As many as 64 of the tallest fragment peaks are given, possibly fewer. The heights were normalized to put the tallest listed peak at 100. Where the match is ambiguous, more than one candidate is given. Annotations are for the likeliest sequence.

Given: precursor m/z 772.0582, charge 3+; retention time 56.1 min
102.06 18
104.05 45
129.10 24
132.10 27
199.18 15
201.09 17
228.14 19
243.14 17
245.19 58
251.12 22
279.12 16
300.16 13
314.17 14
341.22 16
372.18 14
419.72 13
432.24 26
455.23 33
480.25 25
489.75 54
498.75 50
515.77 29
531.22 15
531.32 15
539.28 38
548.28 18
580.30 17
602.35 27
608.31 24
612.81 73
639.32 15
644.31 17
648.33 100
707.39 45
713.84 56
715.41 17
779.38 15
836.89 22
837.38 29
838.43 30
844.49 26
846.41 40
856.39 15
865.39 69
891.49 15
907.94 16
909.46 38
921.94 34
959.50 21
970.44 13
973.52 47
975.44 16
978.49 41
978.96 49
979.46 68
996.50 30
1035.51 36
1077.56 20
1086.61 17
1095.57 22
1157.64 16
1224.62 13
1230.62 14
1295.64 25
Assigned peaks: 102.06 -> imm(E), 104.05 -> imm(M), 132.10 -> y1, 201.09 -> int. EA, 228.14 -> int. IN, 245.19 -> y2, 300.16 -> int. VEA, 314.17 -> int. DVV, 341.22 -> int. INL, 419.72 -> b8²⁺, 455.23 -> b9²⁺, 489.75 -> b10-H2O²⁺, 498.75 -> b10²⁺, 539.28 -> b11-H2O²⁺, 548.28 -> b11²⁺, 608.31 -> b6, 612.81 -> b12²⁺, 639.32 -> b13-H2O²⁺, 648.33 -> b13²⁺, 707.39 -> b7, 713.84 -> b14²⁺, 779.38 -> b15²⁺, 836.89 -> b16²⁺, 838.43 -> b8, 856.39 -> b17-H2O²⁺, 865.39 -> b17²⁺, 909.46 -> b9, 921.94 -> b18²⁺, 970.44 -> b19-NH3²⁺, 978.49 -> b10-H2O, 978.96 -> b19²⁺, 979.46 -> b10-NH3, 996.50 -> b10, 1035.51 -> b20²⁺, 1077.56 -> b11-H2O, 1095.57 -> b11, 1224.62 -> b12, 1295.64 -> b13
Sequence: KAHGDVVMASVEAMMDGINLLI
Match confidence: almost certain, 99%
Other candidates: n/a
PTMs: none
Formula: C99H168N26O31S3
Theoretical neutral mass: 2313.1531 Da
Mass error: -0.1 ppm
Explained intensity: 70%
From protein: Putative (R)-citramalate synthase CimA (cimA, Q6LYH3)
Residues: 471-492
Protein's organism: Methanococcus maripaludis
Precursor neutral mass: 2313.153 Da
Likely co-fragmented peptide: VSRDAAVM[Oxidation]LAEALEEIAVDVAK (3+), giving 432.24 -> y4, 531.32 -> y5, 602.35 -> y6, 959.50 -> b9, 973.52 -> y9, 1086.61 -> y10, 1230.62 -> b12

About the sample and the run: Organisms in this study: Nitratidesulfovibrio vulgaris str. Hildenborough and Methanococcus maripaludis S2. Sample conditions: treatment: monoculture; material: whole cells; medium: CCMA medium, anaerobic, 37 °C; time: stationary phase. The protein sample was treated with trypsin for digestion. Acquisition details: instrument Orbitrap Exploris 480, fragmentation HCD.